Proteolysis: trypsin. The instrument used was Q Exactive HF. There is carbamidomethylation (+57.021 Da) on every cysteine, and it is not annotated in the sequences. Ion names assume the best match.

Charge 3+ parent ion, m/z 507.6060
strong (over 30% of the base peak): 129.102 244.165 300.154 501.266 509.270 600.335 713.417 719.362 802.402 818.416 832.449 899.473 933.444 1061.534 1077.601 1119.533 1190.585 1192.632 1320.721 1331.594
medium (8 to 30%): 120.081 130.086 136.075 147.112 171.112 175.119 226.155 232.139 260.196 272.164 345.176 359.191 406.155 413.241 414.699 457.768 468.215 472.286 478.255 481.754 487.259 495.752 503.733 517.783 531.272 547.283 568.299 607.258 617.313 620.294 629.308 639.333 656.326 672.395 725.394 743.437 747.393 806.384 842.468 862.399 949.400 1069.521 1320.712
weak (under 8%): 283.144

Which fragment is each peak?
y1-H2O = 129.102 | y1-NH3 = 130.086 | imm Y = 136.075 | y1 = 147.112 | y2 = 260.196 | DIA internal = 300.154 | y9++ = 457.768 | b8++ = 468.215 | y13++ = 725.394 | y10 = 1077.601 | b10 = 1119.533 | b11 = 1190.585 | y11 = 1192.632 | y12 = 1320.721

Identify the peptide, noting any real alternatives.
AEKDYGRDIAAAIK (confident)